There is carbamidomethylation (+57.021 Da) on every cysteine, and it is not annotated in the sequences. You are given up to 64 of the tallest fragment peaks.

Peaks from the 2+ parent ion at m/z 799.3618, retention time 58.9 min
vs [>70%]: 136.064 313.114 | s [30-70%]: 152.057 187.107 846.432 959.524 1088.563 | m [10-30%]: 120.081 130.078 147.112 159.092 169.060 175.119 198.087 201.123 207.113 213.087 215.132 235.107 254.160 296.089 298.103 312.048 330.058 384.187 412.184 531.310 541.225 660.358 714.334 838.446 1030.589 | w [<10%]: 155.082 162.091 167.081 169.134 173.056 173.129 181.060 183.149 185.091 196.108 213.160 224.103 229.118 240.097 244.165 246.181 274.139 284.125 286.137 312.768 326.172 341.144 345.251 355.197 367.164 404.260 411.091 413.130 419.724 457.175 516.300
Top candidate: S[Phospho]QDVELWEGEVVK (confidence 99%)
Mods: phosphorylation on S1 | Calculated mass: 1596.7073 Da | Error: +1.1 ppm | Protein: LIM domain and actin-binding protein 1 (LIMA1, Q9UHB6) | Location: 726-738 | Measured neutral mass: 1596.709 Da
What each peak is: 147.112 (y_1), 159.092 (immonium W), 198.087 (b_2-H3PO4), 246.181 (y_2), 286.137 (int. GEV), 313.114 (b_3-H3PO4), 345.251 (y_3), 411.091 (b_3), 412.184 (b_4-H3PO4), 531.310 (y_5), 541.225 (b_5-H3PO4), 660.358 (y_6), 846.432 (y_7), 959.524 (y_8), 1088.563 (y_9)

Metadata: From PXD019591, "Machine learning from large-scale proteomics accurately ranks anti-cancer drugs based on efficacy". Origin (species): Homo sapiens. Sample details: material: cancer cell line. Digestion was done with trypsin. The spectra were recorded on Q Exactive Plus.